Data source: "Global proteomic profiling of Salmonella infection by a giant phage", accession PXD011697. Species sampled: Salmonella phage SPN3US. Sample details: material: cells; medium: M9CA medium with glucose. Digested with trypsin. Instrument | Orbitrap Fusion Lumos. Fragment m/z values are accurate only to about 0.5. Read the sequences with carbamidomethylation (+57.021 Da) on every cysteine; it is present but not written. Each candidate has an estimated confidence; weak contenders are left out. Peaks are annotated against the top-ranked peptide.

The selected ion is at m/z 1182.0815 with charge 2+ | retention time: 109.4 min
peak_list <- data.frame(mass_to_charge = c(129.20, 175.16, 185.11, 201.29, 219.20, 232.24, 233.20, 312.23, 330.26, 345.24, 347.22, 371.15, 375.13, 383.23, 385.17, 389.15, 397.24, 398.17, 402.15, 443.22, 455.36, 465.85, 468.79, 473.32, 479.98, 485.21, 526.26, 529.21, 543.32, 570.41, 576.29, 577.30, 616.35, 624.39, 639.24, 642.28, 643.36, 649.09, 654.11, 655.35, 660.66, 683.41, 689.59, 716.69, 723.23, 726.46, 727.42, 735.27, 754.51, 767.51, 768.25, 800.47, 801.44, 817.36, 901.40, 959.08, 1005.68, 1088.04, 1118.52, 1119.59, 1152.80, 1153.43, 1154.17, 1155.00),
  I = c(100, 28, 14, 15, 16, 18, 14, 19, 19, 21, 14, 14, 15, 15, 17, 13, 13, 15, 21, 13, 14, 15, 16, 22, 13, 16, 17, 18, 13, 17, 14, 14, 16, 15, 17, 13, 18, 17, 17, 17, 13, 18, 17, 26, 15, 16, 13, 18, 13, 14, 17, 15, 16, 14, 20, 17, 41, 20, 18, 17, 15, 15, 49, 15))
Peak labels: 175.16 y1, 232.24 y2, 345.24 y3, 402.15 y4, 1005.68 y10, 1118.52 y11, 347.22 b3, 576.29 b5, 385.17 y4-NH3, 330.26 b3-NH3, 616.35 b6-NH3 or y12^2
Call: NTMDNGATVLDILGGDNFIGLGR
ID confidence: 0.90
Next best: none
Chemical formula: C100H163N29O35S
Precursor error: -4.3 ppm
Explained intensity: 19%
Precursor neutral mass: 2362.148 Da